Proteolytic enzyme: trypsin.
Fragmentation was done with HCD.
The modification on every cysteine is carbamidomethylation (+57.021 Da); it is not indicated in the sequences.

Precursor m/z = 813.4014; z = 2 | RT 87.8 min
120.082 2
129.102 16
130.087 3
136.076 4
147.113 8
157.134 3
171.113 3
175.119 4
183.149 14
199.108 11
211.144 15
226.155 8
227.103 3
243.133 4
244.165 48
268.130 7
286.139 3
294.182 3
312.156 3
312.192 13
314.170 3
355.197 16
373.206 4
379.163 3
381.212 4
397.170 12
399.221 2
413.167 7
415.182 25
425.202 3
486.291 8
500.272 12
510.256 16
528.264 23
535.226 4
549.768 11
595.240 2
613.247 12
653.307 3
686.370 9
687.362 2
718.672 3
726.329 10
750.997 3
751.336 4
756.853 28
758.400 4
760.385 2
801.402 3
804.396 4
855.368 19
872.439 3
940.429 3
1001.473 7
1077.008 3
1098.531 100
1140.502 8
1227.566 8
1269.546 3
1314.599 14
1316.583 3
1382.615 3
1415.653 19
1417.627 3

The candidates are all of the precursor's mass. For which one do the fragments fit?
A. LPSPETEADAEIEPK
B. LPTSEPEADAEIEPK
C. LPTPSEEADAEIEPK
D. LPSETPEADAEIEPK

Option B: LPTSEPEADAEIEPK. b and y ions matched to peaks: 14 for A, 21 for B, 16 for C and 17 for D.

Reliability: almost certain, 99%
Identified fragments: y(1)-H2O 129.102, y(1)-NH3 130.087, y(1) 147.113, int PT-CO 171.113, a(2) 183.149, int PT 199.108, b(2) 211.144, y(2)-H2O 226.155, int EP 227.103, int EI 243.133, y(2) 244.165, int PTS-H2O 268.130, int PTS 286.139, b(3)-H2O 294.182, b(3) 312.192, int AEI 314.170, y(3)-H2O 355.197, y(3) 373.206, b(4)-H2O 381.212, b(4) 399.221, int PEAD 413.167, int PTSE 415.182, y(4) 486.291, a(5) 500.272, b(5)-H2O 510.256, b(5) 528.264, y(10)²⁺ 549.768, int PEADAE 613.247, y(6) 686.370, y(14)²⁺ 756.853, y(7) 801.402, prec-H2O²⁺ 804.396, y(8) 872.439, b(9) 940.429, y(9) 1001.473, y(10) 1098.531, b(11) 1140.502, y(11) 1227.566, y(12) 1314.599, b(13) 1382.615, y(13) 1415.653